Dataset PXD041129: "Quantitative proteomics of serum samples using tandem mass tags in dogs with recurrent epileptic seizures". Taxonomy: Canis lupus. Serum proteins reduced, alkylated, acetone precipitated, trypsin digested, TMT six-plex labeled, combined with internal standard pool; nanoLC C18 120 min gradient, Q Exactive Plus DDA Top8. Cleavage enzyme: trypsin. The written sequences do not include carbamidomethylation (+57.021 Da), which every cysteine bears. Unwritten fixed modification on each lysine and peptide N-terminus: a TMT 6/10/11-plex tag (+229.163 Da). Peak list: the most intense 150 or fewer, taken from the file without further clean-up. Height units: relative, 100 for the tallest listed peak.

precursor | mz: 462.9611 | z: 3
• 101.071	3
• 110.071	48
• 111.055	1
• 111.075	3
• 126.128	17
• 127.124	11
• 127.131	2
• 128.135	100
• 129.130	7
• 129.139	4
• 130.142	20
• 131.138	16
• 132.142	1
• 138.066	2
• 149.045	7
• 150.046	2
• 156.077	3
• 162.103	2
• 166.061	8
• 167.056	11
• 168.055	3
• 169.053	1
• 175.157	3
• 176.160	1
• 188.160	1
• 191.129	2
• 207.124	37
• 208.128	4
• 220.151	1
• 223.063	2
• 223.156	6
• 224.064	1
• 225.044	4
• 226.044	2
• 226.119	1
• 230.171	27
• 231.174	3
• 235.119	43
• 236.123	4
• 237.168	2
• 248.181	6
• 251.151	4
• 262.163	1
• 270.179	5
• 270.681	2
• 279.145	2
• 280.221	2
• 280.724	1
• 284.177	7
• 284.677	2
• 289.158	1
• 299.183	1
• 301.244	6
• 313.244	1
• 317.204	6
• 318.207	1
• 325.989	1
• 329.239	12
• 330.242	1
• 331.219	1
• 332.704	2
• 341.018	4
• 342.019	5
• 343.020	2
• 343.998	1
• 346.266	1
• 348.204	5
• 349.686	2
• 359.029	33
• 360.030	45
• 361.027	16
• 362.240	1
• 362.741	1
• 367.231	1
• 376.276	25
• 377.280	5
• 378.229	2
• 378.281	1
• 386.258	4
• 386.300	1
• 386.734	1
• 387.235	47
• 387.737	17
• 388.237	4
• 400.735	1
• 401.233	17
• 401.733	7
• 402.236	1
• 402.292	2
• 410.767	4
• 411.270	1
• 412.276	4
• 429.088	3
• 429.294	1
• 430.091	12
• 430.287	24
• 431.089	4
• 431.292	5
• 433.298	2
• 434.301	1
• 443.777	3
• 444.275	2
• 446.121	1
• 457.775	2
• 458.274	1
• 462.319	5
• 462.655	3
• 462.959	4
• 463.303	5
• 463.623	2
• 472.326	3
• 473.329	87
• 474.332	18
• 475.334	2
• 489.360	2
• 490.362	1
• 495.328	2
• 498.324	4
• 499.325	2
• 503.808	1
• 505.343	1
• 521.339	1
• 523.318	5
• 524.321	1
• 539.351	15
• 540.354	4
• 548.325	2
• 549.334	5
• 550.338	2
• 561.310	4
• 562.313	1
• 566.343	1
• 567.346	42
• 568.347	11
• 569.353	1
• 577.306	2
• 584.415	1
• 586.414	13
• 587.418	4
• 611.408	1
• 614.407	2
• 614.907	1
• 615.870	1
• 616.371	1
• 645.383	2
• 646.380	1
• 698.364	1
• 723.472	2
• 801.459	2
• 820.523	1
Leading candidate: VTHPHLPK [99%]
Mods: only the fixed ones; Theoretical neutral mass: 1385.8549 Da; Precursor mass error: +4.7 ppm; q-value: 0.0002; Order taken from the database: none
Fragment assignments: 110.071 is imm(H), 111.075 is imm(H) isotope, 126.128 is tag reporter, 127.124 is tag reporter, 127.131 is tag reporter, 128.135 is tag reporter, 129.130 is tag reporter, 129.139 is tag reporter, 130.142 is tag reporter, 131.138 is tag reporter, 132.142 is tag reporter isotope, 207.124 is internal-HP-CO, 208.128 is internal-HP-CO isotope, 223.156 is internal-HL-CO, 230.171 is tag ion, 231.174 is tag ion isotope, 235.119 is internal-HP, 236.123 is internal-HP isotope, 237.168 is y2^2, 251.151 is internal-HL, 284.177 is b3^2, 284.677 is b3^2 isotope, 301.244 is a1, 329.239 is b1, 330.242 is b1 isotope, 332.704 is b4^2, 348.204 is internal-PHL, 362.240 is y4^2, 362.741 is y4^2 isotope, 376.276 is y1, 377.280 is y1 isotope, 378.281 is y1 2nd isotope, 401.233 is b5^2, 401.733 is b5^2 isotope, 402.236 is b5^2 2nd isotope, 402.292 is a2, 410.767 is y5^2, 411.270 is y5^2 isotope, 412.276 is b2-H2O, 430.287 is b2, 431.292 is b2 isotope, 457.775 is b6^2, 458.274 is b6^2 isotope, 462.959 is parent^3, 473.329 is y2, 474.332 is y2 isotope, 475.334 is y2 2nd isotope, 539.351 is a3, 540.354 is a3 isotope, 549.334 is b3-H2O, 550.338 is b3-H2O isotope, 567.346 is b3, 568.347 is b3 isotope, 569.353 is b3 2nd isotope, 586.414 is y3, 587.418 is y3 isotope, 723.472 is y4, 801.459 is b5, 820.523 is y5